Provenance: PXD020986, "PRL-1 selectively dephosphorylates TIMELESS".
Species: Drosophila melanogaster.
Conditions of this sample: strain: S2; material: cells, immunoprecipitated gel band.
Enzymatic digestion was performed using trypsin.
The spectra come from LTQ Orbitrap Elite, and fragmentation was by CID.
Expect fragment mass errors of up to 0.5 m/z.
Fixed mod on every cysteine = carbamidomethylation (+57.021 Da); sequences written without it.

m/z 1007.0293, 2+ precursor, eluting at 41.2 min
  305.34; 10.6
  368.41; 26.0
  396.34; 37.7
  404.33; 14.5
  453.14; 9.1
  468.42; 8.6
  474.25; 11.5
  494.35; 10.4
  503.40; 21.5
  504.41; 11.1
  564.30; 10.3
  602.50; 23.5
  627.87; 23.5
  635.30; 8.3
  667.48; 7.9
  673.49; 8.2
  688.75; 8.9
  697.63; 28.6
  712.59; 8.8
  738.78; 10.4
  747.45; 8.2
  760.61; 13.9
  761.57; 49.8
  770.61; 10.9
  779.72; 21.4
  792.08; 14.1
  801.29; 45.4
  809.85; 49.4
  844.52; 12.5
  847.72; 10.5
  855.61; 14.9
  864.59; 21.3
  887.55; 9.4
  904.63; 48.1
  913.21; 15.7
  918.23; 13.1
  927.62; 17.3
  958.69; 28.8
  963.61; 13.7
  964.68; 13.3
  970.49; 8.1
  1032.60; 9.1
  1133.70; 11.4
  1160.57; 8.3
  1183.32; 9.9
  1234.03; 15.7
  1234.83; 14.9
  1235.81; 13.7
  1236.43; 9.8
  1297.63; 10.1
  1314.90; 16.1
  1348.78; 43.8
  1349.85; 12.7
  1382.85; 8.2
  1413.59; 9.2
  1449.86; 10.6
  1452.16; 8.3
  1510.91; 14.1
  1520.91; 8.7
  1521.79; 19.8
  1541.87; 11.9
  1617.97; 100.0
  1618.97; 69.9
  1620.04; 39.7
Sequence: PAGGLPATNTTQGSSAVVVSAK
Confidence: 0.99
Mods: none
Precursor error: -4.9 ppm
Explained intensity: 50%
Backbone bonds with an ion: 15 of 21
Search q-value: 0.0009
Neutral mass: 2012.044 Da
Residues the ladder does not order: A2-L5, N9-T10, S20-K22
Fragment ions: 305.34 y(3) | 404.33 y(4) | 503.40 y(5) | 602.50 y(6) | 673.49 y(7) | 760.61 y(8) | 847.72 y(9) | 904.63 y(10) | 1032.60 y(11) | 1133.70 y(12) | 1348.78 y(14) | 1449.86 y(15) | 1520.91 y(16) | 1617.97 y(17) | 809.85 y(17)++ | 958.69 y(21)++ | 396.34 b(5) | 564.30 b(7) | 1510.91 b(17) | 887.55 y(10)-NH3 | 963.61 b(11)-H2O | 368.41 a(5) | 1349.85 y(14) isotope | 1618.97 y(17) isotope